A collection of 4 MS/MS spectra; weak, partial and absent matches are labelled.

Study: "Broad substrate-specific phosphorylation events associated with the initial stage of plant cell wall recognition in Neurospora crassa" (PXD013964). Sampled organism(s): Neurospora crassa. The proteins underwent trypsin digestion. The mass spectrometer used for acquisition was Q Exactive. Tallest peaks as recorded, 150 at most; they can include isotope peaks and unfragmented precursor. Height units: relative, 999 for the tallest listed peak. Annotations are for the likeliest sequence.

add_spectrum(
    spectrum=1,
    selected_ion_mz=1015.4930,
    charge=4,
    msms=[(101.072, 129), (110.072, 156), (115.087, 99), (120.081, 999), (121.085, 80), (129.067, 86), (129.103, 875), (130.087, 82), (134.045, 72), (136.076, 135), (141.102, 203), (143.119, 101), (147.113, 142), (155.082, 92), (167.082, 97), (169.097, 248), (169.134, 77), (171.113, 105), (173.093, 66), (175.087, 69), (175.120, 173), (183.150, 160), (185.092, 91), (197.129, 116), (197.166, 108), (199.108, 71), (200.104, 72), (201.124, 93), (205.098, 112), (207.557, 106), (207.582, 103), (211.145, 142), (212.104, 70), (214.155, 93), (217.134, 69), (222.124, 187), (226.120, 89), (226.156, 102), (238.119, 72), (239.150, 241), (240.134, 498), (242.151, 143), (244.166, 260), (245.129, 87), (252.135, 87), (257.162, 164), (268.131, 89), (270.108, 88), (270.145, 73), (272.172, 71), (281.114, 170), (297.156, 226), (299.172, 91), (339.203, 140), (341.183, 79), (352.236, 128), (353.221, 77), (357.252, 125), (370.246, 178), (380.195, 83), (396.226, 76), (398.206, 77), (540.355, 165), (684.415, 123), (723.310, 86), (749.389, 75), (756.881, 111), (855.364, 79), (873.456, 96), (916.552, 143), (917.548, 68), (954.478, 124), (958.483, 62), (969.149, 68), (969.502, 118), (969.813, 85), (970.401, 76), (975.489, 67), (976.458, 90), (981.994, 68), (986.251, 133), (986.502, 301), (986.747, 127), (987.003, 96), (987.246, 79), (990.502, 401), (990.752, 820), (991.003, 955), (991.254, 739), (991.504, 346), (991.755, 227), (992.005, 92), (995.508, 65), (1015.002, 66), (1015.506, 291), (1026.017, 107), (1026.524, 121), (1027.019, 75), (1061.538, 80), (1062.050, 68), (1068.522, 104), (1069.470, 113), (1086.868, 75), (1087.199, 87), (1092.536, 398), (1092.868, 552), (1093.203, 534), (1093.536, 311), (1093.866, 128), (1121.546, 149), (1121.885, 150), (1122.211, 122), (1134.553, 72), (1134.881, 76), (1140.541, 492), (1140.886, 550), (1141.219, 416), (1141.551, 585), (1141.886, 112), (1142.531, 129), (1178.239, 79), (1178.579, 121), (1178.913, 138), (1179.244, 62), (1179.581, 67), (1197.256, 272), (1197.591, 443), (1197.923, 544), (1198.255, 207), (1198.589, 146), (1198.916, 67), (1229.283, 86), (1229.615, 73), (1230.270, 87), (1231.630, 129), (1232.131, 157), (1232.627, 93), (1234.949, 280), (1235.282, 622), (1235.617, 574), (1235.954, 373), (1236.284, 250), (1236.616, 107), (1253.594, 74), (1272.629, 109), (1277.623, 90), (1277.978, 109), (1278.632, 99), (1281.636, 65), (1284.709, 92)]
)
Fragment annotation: b(2)-H2O^2+ at 120.081; precursor-H3PO4^4+ 2nd isotope at 991.003; precursor-H3PO4^4+ isotope at 990.752; precursor-H3PO4^4+ 3rd isotope at 991.254; b(2)-NH3 at 240.134; precursor-H3PO4^4+ at 990.502; b(2)-H2O at 239.150; b(3) at 370.246; y(1) at 175.120; b(5) at 540.355; b(2) at 257.162; y(25)^2+ isotope at 1232.131; y(25)^2+ at 1231.630; imm Q at 101.072; b(3)-H2O at 352.236; b(7) at 684.415; y(20)^2+ isotope at 1026.524; y(15)^2+ at 756.881; y(20)^2+ at 1026.017; y(26)^3+ at 873.456; y(25)^2+ 2nd isotope at 1232.627; int(QLG) at 299.172; y(2)-NH3 at 245.129; y(21)^2+ at 1061.538; int(PGSV) at 341.183; b(3)-NH3 at 353.221; b(15)-H3PO4^2+ at 749.389; y(20)^2+ 2nd isotope at 1027.019; precursor^4+ at 1015.002
Peptide matches:
1) KQLGLGSPGS[+79.9663]ESMSRPGSVAPVVNEQSRPPPAASGTSNSR selected as M+2 [35%]
2) KQLGLGS[+79.9663]PGSESMSRPGSVAPVVNEQSRPPPAASGTSNSR selected as M+2 [25%]
3) KQLGLGSPGSES[+79.9663]MSRPGSVAPVVNEQSRPPPAASGTSNSR selected as M+2 [25%]
4) KQLGLGSPGSESMS[+79.9663]RPGSVAPVVNEQSRPPPAASGTSNSR selected as M+2 [5%]
The doubt is over which residue is modified.
Precursor neutral mass: 4057.943 Da (M+2 peak)

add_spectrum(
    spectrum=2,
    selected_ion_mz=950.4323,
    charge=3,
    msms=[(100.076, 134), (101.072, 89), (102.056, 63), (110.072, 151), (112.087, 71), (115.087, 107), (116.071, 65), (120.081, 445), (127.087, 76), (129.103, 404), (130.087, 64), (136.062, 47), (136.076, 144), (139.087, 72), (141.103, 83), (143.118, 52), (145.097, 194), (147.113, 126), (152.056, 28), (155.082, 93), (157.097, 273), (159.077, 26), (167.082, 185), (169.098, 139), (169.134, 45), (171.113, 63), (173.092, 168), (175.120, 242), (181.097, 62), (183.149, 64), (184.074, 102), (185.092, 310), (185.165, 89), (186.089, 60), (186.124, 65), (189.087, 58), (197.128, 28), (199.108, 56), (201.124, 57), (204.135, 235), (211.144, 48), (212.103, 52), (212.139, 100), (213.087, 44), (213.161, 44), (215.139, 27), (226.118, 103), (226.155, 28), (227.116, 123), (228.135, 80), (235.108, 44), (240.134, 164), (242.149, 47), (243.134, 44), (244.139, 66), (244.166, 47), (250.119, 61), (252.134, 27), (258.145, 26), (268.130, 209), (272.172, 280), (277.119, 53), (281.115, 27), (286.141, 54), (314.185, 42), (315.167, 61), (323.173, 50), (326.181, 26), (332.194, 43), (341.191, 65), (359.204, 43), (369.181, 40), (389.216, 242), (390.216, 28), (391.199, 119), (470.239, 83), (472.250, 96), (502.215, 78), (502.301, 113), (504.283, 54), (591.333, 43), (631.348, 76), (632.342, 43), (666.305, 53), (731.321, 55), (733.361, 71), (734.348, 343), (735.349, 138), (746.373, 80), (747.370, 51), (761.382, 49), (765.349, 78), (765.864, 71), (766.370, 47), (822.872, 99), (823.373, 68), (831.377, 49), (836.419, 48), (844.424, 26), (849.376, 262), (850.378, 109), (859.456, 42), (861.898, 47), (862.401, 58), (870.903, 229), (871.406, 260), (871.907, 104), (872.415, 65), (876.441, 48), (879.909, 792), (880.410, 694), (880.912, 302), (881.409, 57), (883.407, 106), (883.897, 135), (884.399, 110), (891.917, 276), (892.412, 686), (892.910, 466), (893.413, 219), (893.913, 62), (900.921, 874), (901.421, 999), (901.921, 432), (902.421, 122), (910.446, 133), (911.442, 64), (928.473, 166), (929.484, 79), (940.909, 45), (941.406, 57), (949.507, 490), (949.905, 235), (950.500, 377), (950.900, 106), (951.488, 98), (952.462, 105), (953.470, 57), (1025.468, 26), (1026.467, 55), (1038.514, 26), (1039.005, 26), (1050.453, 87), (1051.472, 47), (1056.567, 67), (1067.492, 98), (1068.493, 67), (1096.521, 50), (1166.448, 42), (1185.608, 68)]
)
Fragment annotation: y(24)^3+ at 892.412; imm F at 120.081; y(1)-H2O at 129.103; y(4) at 389.216; y(2) at 204.135; a(2) at 145.097; b(2) at 173.092; y(9)-H3PO4 at 928.473; y(1) at 147.113; y(5) at 502.301; b(2)-H2O at 155.082; imm Q at 101.072; y(7) at 746.373; y(9)-H3PO4 isotope at 929.484; y(6) at 631.348; y(11)-H3PO4 at 1185.608; y(10)-H3PO4 at 1056.567; y(2)-H2O at 186.124; y(1)-NH3 at 130.087; imm E at 102.056; y(3)-NH3 at 315.167; y(9) at 1026.467; y(7) isotope at 747.370; a(3) at 242.149; b(19)^2+ at 1051.472; y(3) at 332.194; y(8) at 859.456; y(3)-H2O at 314.185; y(4) isotope at 390.216; b(3)-H2O at 252.134; y(19)-H3PO4^2+ at 1038.514
Peptide matches:
1) ATPSTTDSADDFELLEKS[+79.9663]IDELGQGK selected as M+2 [90%]
PTMs: phosphorylation on S18 | Formula: C117H188N29O51P | Calculated monoisotopic mass: 2846.2747 Da | Explained intensity: 20% | Precursor neutral mass: 2848.275 Da (M+2 peak) | Residues whose order the peaks leave open: A1-T2, P3-K17

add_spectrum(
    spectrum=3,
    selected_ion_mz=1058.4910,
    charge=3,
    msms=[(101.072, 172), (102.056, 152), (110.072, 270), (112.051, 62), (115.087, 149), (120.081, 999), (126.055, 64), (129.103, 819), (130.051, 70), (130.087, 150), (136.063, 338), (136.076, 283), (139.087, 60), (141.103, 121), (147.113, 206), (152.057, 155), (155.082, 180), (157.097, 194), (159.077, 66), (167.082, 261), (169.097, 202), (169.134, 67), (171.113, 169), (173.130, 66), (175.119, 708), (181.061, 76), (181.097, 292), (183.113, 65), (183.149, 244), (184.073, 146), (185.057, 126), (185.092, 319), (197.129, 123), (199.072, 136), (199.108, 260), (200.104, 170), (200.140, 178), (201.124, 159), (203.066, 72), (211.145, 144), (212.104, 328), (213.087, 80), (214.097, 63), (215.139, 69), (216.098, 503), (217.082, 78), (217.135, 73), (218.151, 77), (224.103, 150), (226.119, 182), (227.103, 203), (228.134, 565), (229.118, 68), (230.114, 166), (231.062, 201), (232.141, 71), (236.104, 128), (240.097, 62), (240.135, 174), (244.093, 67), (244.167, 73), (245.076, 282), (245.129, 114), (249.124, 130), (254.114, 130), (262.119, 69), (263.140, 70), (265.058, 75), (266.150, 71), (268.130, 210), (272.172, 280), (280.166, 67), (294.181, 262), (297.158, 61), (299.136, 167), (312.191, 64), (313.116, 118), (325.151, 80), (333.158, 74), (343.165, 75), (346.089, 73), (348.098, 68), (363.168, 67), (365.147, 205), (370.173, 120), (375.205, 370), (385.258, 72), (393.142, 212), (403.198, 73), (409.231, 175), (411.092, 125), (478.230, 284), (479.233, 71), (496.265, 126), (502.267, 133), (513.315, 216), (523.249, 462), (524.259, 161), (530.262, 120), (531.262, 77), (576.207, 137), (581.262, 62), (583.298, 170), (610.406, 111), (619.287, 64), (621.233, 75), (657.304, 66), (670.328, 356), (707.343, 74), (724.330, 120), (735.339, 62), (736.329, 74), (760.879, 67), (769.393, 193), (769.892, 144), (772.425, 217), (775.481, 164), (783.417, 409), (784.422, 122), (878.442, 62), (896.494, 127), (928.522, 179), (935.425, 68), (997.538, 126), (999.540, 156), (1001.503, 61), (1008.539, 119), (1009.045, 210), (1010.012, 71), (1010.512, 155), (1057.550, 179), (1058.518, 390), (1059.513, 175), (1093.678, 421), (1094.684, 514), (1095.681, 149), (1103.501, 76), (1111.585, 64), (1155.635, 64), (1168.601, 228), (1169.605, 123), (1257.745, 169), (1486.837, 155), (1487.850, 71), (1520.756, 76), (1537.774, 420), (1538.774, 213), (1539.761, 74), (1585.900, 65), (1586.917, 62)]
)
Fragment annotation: imm F at 120.081; y(1) at 175.119; int(IGG) at 228.134; a(2) at 216.098; b(5)-H3PO4 at 523.249; y(15) at 1537.774; y(7) at 783.417; y(6) at 670.328; imm H at 110.072; y(11) at 1168.601; y(15) isotope at 1538.774; y(15)^2+ at 769.393; y(3) at 409.231; a(1) at 101.072; y(5) at 583.298; int(SPN) at 299.136; y(15)^2+ isotope at 769.892; y(8) at 896.494; y(9) at 997.538; y(4) at 496.265; b(3) at 411.092; y(11) isotope at 1169.605; y(7) isotope at 784.422; int(PSNA) at 370.173; b(8)-H3PO4 at 724.330; b(3)-H3PO4 at 313.116; y(15)-NH3 at 1520.756; b(5) at 621.233; b(10)-H3PO4 at 935.425; b(2) at 244.093; y(15)-NH3^2+ at 760.879; y(10) at 1111.585
Peptide matches:
1) QDS[+79.9663]PIGGSPNPSSALFPSNAGNTILSSSPHR selected as M+1 [45%]
2) QDS[+79.9663]PIGGSPN[+0.9840]PSSALFPSNAGNTILSSSPHR [45%]
Either deamidation, or the instrument picked a heavier isotope.
Precursor neutral mass: 3172.451 Da (M+1 peak)

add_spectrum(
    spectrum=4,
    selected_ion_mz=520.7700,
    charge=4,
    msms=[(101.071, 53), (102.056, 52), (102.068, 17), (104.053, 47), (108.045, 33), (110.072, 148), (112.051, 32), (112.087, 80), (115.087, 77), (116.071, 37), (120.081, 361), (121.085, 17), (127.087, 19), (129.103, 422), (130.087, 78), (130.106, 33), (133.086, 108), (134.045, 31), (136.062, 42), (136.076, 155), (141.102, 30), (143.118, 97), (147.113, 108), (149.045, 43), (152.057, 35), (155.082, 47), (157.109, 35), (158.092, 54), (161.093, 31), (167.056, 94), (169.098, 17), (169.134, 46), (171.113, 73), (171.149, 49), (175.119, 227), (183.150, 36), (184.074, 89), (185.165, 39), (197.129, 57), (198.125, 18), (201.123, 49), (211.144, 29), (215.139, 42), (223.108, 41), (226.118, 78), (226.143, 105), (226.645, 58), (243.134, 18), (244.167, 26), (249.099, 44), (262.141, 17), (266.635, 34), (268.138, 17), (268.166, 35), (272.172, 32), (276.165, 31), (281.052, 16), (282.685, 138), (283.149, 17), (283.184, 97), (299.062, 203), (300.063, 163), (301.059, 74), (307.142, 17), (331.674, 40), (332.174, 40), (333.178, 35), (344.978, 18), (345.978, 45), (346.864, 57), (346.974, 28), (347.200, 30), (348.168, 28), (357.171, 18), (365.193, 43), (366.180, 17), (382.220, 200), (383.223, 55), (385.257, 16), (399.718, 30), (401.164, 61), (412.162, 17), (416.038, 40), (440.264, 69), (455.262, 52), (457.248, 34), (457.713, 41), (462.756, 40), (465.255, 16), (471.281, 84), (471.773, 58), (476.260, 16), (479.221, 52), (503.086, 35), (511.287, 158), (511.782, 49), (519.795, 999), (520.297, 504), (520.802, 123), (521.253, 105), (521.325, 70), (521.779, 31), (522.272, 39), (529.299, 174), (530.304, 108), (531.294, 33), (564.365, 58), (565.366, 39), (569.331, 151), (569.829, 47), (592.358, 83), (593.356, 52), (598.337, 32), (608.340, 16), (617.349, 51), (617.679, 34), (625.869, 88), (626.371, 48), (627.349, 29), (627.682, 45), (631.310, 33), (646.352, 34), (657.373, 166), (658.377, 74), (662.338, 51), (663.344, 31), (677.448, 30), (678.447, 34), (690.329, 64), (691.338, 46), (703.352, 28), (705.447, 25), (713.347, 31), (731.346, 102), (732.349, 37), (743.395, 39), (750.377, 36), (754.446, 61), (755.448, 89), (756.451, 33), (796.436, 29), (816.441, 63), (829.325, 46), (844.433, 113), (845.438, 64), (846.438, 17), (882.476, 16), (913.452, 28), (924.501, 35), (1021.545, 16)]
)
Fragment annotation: y(1) at 175.119; int(PQR) at 382.220; y(6) at 657.373; y(9)-NH3^2+ at 511.287; imm Y at 136.076; y(10)^2+ at 569.331; b(8)-H3PO4 at 844.433; b(7)-H3PO4 at 731.346; y(11)^2+ at 625.869; imm R-NH3 at 112.087; y(6) isotope at 658.377; b(8)-H3PO4 isotope at 845.438; y(9)^3+ at 346.864; int(PQR) isotope at 383.223; y(1)-NH3 at 158.092; imm Q at 101.071; y(11)-NH3^2+ at 617.349; y(11)^2+ isotope at 626.371; y(10)^2+ isotope at 569.829; b(7) at 829.325; y(8)-NH3^2+ at 462.756; b(7)-H3PO4 isotope at 732.349; y(1)-H2O at 157.109; y(8)-NH3 at 924.501; int(PGL) at 268.166; y(2) at 276.165; y(9)^3+ isotope at 347.200; y(7)-NH3 at 796.436; b(8)-H3PO4 2nd isotope at 846.438; b(7)-H3PO4^2+ at 366.180; y(9)-NH3 at 1021.545
Peptide matches:
1) TS[+79.9663]SRGPYLVPQRPGLNTR selected as M+1 [45%]
2) TSS[+79.9663]RGPYLVPQRPGLNTR selected as M+1 [30%]
3) T[+79.9663]SSRGPYLVPQRPGLNTR selected as M+1 [10%]
The doubt is over which residue is modified.
Precursor neutral mass: 2079.051 Da (M+1 peak)